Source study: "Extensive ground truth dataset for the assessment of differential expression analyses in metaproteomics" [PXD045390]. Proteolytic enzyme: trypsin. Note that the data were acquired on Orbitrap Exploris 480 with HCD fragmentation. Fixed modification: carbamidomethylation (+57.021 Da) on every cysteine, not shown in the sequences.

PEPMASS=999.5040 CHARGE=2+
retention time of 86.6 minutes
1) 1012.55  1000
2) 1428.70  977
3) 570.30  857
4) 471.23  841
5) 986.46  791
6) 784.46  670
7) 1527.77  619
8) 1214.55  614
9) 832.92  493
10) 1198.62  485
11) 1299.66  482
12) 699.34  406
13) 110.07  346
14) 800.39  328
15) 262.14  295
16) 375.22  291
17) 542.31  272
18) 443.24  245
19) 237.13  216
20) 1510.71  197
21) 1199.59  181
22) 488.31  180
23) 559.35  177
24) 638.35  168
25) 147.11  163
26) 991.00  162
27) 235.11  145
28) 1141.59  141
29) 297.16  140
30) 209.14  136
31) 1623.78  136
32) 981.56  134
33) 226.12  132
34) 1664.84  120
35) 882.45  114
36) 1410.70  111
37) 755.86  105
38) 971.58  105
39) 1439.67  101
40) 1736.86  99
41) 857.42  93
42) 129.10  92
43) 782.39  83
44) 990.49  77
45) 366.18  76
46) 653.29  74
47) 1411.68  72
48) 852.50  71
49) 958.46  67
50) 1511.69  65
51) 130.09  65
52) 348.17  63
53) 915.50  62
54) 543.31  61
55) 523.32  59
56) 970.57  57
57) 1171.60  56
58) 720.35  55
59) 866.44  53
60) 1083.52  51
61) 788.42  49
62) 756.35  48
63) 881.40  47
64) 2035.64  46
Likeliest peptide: YAVHVETGEPMPQALLDK
Confidence in the match: 99%
Formula: C89H140N22O28S | Bond coverage: 15 of 17 | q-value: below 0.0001 | Residues whose order the peaks leave open: Y1-A2, P12-Q13
Fragment ions: 110.07 imm(H) | 129.10 y1-H2O | 130.09 y1-NH3 | 147.11 y1 | 209.14 internal VH-CO | 226.12 internal PQ | 235.11 b2 | 237.13 internal VH | 262.14 y2 | 297.16 internal PQA | 348.17 internal HVE-H2O | 366.18 internal HVE | 375.22 y3 | 443.24 a4 | 471.23 b4 | 488.31 y4 | 523.32 internal PQALL | 542.31 y5-NH3 | 559.35 y5 | 570.30 b5 | 638.35 internal PQALLD | 699.34 b6 | 720.35 b13²⁺ | 755.86 b14²⁺ | 782.39 b7-H2O | 784.46 y7 | 800.39 b7 | 832.92 y15²⁺ | 857.42 b8 | 882.45 y16²⁺ | 915.50 y8 | 958.46 a9 | 986.46 b9 | 990.49 precursor-H2O²⁺ | 991.00 precursor-NH3²⁺ | 1012.55 y9 | 1083.52 b10 | 1141.59 y10 | 1198.62 y11 | 1214.55 b11 | 1299.66 y12 | 1410.70 y13-H2O | 1411.68 y13-NH3 | 1428.70 y13 | 1439.67 b13 | 1510.71 b14 | 1527.77 y14 | 1623.78 b15 | 1664.84 y15 | 1736.86 b16